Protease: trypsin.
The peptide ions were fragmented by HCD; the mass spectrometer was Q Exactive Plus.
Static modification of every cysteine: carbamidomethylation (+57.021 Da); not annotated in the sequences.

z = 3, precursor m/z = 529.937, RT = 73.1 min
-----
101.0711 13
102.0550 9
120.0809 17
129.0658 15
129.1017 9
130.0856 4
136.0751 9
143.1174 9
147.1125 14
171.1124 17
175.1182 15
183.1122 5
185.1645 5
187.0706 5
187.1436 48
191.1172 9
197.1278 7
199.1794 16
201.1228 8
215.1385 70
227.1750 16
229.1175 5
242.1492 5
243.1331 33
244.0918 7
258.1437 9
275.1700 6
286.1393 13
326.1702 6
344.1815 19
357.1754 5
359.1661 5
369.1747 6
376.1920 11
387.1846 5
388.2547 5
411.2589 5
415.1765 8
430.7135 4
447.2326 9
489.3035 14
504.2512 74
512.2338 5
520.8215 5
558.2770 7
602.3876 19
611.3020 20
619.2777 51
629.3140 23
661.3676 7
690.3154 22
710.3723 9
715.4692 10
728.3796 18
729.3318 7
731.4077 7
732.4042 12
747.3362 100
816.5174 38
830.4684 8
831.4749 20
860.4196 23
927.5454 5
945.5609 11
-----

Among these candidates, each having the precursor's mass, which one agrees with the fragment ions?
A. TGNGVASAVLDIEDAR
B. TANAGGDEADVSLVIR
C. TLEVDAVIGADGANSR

Chosen: C (TLEVDAVIGADGANSR).

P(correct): 0.99
Fragment annotation:
internal GA-CO: 101.0711
imm E: 102.0550
internal GA: 129.0658
internal AV-CO: 143.1174
internal AV: 171.1124
y1+: 175.1182
internal DA: 187.0706
a2+: 187.1436
b2-H2O+: 197.1278
internal EV-CO: 201.1228
b2+: 215.1385
internal EV: 229.1175
internal IGA: 242.1492
internal GAD: 244.0918
internal VDA: 286.1393
b3-H2O+: 326.1702
b3+: 344.1815
internal IGAD: 357.1754
y3-NH3+: 359.1661
y3+: 376.1920
y9++: 430.7135
y4+: 447.2326
y5+: 504.2512
b5+: 558.2770
b6-H2O+: 611.3020
y6+: 619.2777
b6+: 629.3140
y7+: 690.3154
b7-H2O+: 710.3723
b7+: 728.3796
y8-H2O+: 729.3318
y8+: 747.3362
y9+: 860.4196
Apparently also in the isolation window: LETLLTLQK (2+), giving y1+ 147.1125, b2+ 243.1331, y2+ 275.1700, y3+ 388.2547, y4+ 489.3035, y5+ 602.3876, y6+ 715.4692, y7+ 816.5174, y8+ 945.5609